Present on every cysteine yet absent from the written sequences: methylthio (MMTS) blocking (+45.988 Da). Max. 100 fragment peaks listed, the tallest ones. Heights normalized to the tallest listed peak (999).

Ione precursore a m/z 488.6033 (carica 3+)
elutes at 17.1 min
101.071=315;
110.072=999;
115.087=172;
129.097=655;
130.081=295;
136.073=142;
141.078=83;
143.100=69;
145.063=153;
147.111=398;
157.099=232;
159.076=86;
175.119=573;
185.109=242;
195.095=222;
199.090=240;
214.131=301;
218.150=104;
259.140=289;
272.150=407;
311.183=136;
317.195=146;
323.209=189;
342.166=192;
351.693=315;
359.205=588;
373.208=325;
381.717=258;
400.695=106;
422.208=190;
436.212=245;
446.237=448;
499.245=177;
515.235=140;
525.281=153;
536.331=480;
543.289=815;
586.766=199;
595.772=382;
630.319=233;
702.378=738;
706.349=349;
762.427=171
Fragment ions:
147.111	y1 +K
218.150	y2 +A
702.378	y7
351.693	y7²⁺
214.131	b2 +GR
311.183	b3 +P
536.331	b5 +PK
317.195	b6²⁺ +P
762.427	b7 +E
381.717	b7²⁺
323.209	PPK internal
101.071	Q immonium
Match: GRPPKPEPQGTTAK 99%
Chemical formula: C63H106N20O20; Monoisotopic mass: 1462.7892 Da; Explained intensity: 27%; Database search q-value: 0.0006
Likely also present: QSLGHGQHGSGSGQSPSPSR/4 at m/z 487.73, with y1 175.119, y3 359.205, y4 446.237, y5 543.289, y6 630.319

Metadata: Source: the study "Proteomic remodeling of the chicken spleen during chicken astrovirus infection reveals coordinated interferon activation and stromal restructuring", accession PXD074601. Sample: Gallus gallus. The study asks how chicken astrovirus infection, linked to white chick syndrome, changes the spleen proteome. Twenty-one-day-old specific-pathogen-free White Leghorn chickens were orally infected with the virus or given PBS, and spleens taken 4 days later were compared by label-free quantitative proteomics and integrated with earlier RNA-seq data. Experimental condition: strain: specific-pathogen-free White Leghorn; material: spleen; time: 4 days post-infection. The protease here was trypsin. Instrument: Q Exactive.